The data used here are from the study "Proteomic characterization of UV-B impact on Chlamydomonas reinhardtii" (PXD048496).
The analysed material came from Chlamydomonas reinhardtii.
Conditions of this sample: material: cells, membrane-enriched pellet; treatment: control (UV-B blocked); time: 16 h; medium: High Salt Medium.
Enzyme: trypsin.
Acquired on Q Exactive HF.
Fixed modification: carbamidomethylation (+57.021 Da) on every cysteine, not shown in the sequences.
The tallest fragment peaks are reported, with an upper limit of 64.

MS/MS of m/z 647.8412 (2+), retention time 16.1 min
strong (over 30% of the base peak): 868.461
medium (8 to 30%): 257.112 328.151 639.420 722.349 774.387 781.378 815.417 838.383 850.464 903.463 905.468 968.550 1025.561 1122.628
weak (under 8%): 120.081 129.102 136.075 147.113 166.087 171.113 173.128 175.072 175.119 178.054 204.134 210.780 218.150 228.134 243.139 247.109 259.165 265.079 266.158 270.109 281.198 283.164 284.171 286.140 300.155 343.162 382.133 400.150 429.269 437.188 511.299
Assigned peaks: y1-H2O 129.102; y1 147.113; internal AV 171.113; internal AVG 228.134; b2 257.112; y2 284.171; internal DAV 286.140; a3 300.155; b3 328.151; internal DAVG 343.162; y8 868.461
Leading candidate: (ac)-VDAVGSQQALHK - 90%
Mods: acetylation on the N-terminus
Chemical formula: C55H91N17O19
Calculated mass: 1293.6677 Da
Share of listed intensity explained: 37%
Bonds covered: 5 of 11
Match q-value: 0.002
Source protein: Uncharacterized protein (CHLRE_06g263800v5, A0A2K3DMX2)
Organism: Chlamydomonas reinhardtii
Precursor neutral mass: 1293.668 Da